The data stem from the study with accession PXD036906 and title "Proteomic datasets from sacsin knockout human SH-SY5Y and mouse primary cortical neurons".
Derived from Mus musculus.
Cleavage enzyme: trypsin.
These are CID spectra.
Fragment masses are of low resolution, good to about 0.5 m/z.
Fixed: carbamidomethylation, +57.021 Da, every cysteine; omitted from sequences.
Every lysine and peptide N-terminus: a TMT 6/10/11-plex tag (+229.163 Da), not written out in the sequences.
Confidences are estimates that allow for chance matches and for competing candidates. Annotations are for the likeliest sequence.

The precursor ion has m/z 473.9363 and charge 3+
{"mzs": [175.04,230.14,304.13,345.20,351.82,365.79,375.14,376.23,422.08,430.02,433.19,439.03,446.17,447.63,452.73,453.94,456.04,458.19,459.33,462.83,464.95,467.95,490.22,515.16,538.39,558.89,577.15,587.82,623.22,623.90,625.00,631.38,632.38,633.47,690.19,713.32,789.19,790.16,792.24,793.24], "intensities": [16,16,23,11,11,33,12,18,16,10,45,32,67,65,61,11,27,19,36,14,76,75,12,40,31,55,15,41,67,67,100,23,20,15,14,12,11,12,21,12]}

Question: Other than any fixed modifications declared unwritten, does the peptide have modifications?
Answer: The answer is no.

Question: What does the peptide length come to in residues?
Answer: The peptide has 11 residues.

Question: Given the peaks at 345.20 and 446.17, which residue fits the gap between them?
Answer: Difference 100.97, in line with threonine (T) (residue mass 101.05).

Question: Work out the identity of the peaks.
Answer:
y1 +R: 175.04
y3 +VA: 345.20
y4 +T: 446.17
y5 +M: 577.15
y8²⁺ +GEL: 439.03
b5²⁺: 365.79
b6²⁺ +L: 422.08
b8²⁺ +MT: 538.39
b9²⁺ +V: 587.82
b10²⁺ +A: 623.22
parent-H2O³⁺: 467.95

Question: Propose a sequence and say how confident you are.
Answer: RASGELMTVAR
ID confidence: almost certain, 99%